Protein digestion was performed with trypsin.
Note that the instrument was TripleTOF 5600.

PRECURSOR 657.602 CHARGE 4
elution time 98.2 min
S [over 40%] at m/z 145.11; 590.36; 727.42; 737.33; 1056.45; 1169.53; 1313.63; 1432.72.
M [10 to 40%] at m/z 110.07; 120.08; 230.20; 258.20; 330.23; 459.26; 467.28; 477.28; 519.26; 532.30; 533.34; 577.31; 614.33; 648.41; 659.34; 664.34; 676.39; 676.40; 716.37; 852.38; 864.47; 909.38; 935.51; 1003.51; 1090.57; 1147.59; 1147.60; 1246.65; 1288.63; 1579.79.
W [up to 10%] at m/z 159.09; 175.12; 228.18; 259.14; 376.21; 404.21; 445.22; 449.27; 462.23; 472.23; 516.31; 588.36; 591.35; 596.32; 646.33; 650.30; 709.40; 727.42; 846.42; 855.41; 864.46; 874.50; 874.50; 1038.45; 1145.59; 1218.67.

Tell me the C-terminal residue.
Leucine or isoleucine, L/I.

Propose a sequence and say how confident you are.
* [iTRAQ4plex]-AGMK[iTRAQ4plex]PTSEGVADFLAHHGK[iTRAQ4plex]EL (confidence 0.99)

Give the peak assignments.
- y3, 533.34
- y4, 590.36
- y5, 727.42
- y6, 864.47
- y7, 935.51
- b3, 404.21
- b4, 676.40
- b6, 874.50
- b8, 1090.57
- b9, 1147.60
- b10, 1246.65
- b12, 1432.72
- b13, 1579.79
- y3-NH3, 516.31
- y5-H2O, 709.40
- a3, 376.21
- a10, 1218.67
- internal GK[iTRAQ4plex]E, 459.26
- internal HGK[iTRAQ4plex], 467.28
- imm. H, 110.07
- imm. F, 120.08
Probable second peptide in the scan: [iTRAQ4plex]-LFGDSMGWTR [z=2] - y1 175.12, b4 577.31, y5 650.30, b5 664.34, y6 737.33, y8 909.38, y9 1056.45